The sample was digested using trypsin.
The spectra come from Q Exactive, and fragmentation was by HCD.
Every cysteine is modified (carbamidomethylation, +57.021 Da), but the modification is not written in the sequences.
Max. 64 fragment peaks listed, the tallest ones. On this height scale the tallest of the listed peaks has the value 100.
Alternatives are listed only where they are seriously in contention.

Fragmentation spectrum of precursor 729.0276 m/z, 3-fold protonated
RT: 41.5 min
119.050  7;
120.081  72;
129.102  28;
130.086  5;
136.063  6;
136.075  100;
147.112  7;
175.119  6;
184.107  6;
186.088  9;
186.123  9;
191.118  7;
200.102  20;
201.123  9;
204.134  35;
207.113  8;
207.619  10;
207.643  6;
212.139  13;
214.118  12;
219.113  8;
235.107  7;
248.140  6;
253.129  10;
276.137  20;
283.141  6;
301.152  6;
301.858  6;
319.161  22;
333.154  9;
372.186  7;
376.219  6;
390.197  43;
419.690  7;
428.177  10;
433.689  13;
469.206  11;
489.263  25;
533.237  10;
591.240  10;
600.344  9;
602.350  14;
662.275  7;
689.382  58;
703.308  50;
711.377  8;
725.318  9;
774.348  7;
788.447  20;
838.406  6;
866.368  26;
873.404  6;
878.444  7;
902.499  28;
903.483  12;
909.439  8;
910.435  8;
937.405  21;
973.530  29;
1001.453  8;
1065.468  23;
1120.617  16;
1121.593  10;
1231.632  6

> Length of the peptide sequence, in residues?
Residues: 21.

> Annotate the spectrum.
147.112 -> y1 | 204.134 -> y2 | 319.161 -> y3 | 390.197 -> y4 | 489.263 -> y5 | 602.350 -> y6 | 689.382 -> y7 | 788.447 -> y8 | 902.499 -> y9 | 973.530 -> y10 | 276.137 -> b2 | 703.308 -> b7 | 866.368 -> b8 | 433.689 -> b8 2+ | 937.405 -> b9 | 469.206 -> b9 2+ | 1065.468 -> b10 | 533.237 -> b10 2+ | 129.102 -> y1-H2O | 130.086 -> y1-NH3 | 186.123 -> y2-H2O | 301.152 -> y3-H2O | 372.186 -> y4-H2O | 1231.632 -> y12-NH3 | 212.139 -> b2-CH4SO | 873.404 -> b9-CH4SO | 248.140 -> a2 | 186.088 -> AN internal | 191.118 -> FA-CO internal | 200.102 -> AQ internal | 201.123 -> SL internal | 207.113 -> AY-CO internal | 214.118 -> NV internal | 219.113 -> FA internal | 235.107 -> AY internal | 333.154 -> FAN internal | 428.177 -> PDSGA internal | 591.240 -> PDSGAY internal | 120.081 -> immonium F | 136.075 -> immonium Y

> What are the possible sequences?
#1 M[+15.9949]KPDSGAYAQFANVSLVADGK, almost certain

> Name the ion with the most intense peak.
m/z 136.075, ion immonium Y, the immonium ion of tyrosine.